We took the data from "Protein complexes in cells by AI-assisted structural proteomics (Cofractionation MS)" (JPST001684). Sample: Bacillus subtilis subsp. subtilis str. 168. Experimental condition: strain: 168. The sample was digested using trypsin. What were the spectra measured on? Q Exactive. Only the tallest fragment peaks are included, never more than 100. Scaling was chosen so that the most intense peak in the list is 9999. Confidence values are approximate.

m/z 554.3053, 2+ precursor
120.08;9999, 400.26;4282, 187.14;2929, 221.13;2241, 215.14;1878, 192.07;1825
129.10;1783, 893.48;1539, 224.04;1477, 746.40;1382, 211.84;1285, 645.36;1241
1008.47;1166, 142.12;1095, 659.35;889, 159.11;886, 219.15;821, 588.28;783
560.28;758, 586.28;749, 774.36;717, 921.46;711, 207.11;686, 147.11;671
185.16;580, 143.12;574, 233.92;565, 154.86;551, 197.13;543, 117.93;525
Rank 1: ITFTGSTPVGK (prob. 0.99)
Formula: C50H82N12O16; Calculated mass: 1106.5972 Da; Mass error: -1.0 ppm; Cleavages seen: 5 of 10; From protein: Succinate-semialdehyde dehydrogenase [NADP(+)] (gabD, P94428); Protein positions: 206-216; Species: Bacillus subtilis; Measured neutral mass: 1106.596 Da
Annotation: immonium F (120.08), y1-H2O (129.10), y1 (147.11), a2 (187.14), b2-H2O (197.13), b2 (215.14), y4 (400.26), y7 (645.36), y8 (746.40), y9 (893.48)